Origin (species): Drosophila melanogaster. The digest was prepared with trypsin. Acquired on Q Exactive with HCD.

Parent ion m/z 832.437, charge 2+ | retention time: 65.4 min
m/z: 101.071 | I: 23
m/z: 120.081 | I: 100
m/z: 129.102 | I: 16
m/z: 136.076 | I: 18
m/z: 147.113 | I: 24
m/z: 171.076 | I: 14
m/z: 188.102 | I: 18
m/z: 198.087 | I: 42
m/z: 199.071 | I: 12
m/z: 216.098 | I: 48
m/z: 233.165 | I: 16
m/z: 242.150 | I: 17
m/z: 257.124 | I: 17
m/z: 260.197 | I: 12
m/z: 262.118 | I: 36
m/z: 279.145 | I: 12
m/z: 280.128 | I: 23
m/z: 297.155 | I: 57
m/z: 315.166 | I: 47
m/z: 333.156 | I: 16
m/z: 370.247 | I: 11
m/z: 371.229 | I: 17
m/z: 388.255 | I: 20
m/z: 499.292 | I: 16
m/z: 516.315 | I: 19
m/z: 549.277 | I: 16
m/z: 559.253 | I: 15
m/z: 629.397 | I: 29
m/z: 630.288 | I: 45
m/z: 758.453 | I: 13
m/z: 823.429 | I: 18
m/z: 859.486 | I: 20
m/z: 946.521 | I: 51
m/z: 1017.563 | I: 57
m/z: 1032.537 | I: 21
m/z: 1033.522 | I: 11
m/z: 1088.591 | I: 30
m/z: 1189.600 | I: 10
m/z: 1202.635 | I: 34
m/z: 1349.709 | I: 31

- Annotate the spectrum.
  147.113 = y1 +K, 260.197 = y2 +L, 388.255 = y3 +Q, 516.315 = y4 +Q, 629.397 = y5 +L, 859.486 = y7 +TE, 946.521 = y8 +S, 1017.563 = y9 +A, 1088.591 = y10 +A, 1202.635 = y11 +N, 1349.709 = y12 +F, 216.098 = b2 +QS, 315.166 = b3 +V, 129.102 = y1-H2O, 370.247 = y3-H2O, 371.229 = y3-NH3, 499.292 = y4-NH3, 198.087 = b2-H2O, 199.071 = b2-NH3, 297.155 = b3-H2O, 559.253 = b5-NH3, 630.288 = b6-NH3, 101.071 = a1, 188.102 = a2, 823.429 = p-H2O 2+, 242.150 = internal LQ, 257.124 = internal QQ, 262.118 = internal FN, 333.156 = internal FNA, 120.081 = F immonium

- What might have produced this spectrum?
  QSVFNAASTELQQLK
Confidence: 0.99